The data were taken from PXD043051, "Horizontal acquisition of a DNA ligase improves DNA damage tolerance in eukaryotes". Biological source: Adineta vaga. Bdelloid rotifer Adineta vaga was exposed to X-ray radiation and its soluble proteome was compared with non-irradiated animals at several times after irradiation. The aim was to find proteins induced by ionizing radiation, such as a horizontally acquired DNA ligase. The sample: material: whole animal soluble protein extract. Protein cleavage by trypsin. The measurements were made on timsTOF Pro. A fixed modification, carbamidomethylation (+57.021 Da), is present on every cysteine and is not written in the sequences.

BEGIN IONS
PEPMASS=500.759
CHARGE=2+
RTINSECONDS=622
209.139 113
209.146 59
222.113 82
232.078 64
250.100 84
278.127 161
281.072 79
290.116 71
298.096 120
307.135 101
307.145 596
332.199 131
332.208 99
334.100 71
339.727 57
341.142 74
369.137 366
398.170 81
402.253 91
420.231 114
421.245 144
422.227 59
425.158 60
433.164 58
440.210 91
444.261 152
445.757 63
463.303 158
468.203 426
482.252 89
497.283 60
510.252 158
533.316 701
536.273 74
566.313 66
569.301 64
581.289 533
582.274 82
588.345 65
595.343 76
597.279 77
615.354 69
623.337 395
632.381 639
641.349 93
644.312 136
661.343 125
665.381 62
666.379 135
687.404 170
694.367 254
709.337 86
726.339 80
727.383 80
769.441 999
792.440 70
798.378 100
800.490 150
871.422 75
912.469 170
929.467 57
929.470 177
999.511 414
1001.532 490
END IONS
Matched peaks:
  307.145 y_2 +CK
  420.231 y_3 +L
  533.316 y_4 +L
  632.381 y_5 +V
  769.441 y_6 +H
  929.470 y_7 +C
  232.078 b_2 +AC
  369.137 b_3 +H
  468.203 b_4 +V
  581.289 b_5 +L
  694.367 b_6 +L
  290.116 y_2-17
  615.354 y_5-17
  341.142 a_3
  440.210 a_4
  666.379 a_6
  298.096 int CH
  463.303 int HVLL
  510.252 int CHVL
Suggested sequence: ACHVLLCK
Estimated probability: 0.99
Modified residues: only the fixed ones; Formula: C42H73N13O11S2; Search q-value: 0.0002; Neutral mass: 999.503 Da